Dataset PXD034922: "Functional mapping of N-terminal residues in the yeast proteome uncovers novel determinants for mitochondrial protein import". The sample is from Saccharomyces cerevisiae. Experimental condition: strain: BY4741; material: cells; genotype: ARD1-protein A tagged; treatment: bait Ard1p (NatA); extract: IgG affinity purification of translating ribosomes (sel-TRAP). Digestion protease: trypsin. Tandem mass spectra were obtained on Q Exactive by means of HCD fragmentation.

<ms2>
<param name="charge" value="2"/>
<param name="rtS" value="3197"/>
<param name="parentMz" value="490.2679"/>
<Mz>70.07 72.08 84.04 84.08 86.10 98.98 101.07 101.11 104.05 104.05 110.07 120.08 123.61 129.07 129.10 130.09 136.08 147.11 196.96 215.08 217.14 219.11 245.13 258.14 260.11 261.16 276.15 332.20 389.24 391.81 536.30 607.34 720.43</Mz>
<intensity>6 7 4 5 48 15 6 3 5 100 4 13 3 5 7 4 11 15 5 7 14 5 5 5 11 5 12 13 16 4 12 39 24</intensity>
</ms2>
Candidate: AGMLAFLEK, 99%
Modifications: none | Formula: C45H74N10O12S | Precursor error: +0.4 ppm | Matched intensity: 85% | Backbone bonds with an ion: 7 of 8 | Source protein: Myosin-4 (MYO4, P32492) | Residues: 766-774 | Protein's organism: Saccharomyces cerevisiae | Observed mass: 978.521 Da | Stretches of unproven order: A1-G2
Assignments: 84.04 [E-18 immonium]; 84.08 [K-17 immonium]; 86.10 [L/I immonium]; 101.07 [a2]; 101.11 [K immonium]; 104.05 [M immonium]; 120.08 [F immonium]; 129.07 [b2]; 129.10 [y1-18]; 130.09 [y1-17]; 147.11 [y1]; 217.14 [int(ML-28)]; 219.11 [int(AF)]; 245.13 [int(ML)]; 258.14 [y2-18]; 260.11 [b3]; 261.16 [int(FL)]; 276.15 [y2]; 332.20 [int(LAF)]; 389.24 [y3]; 536.30 [y4]; 607.34 [y5]; 720.43 [y6]